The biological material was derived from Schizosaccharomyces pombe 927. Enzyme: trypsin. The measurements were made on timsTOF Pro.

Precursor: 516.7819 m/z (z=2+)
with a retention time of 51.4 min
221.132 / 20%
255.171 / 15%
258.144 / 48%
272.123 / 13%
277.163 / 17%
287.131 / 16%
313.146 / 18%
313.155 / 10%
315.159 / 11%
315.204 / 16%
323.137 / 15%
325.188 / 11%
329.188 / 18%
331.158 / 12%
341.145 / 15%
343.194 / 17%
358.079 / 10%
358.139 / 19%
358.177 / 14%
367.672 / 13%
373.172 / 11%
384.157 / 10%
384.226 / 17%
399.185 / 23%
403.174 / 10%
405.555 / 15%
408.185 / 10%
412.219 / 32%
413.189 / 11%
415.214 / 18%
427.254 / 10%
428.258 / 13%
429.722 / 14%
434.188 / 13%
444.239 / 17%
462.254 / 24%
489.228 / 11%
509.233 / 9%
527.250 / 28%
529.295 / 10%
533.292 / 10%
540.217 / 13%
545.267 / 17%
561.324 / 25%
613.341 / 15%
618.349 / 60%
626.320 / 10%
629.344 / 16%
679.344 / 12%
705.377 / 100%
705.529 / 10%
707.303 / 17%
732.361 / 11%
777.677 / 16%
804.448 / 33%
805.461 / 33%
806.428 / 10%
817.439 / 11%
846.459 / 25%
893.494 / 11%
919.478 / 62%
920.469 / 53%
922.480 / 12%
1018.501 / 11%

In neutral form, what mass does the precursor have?
Using (m/z − 1.00728) × 2, the mass is 1031.549 Da.

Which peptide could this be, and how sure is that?
IDVSGVSVEK, probability 99%

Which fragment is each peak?
705.377 y7; 919.478 y9; 618.349 y6; 258.144 y2-H2O; 804.448 y8; 561.324 y5; 462.254 y4; 415.214 b4; 444.239 y4-H2O

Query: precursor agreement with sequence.
Since the calculated m/z is 516.7822, the error works out to -0.6 ppm.

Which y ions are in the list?
y4, y5, y6, y7, y8 and y9.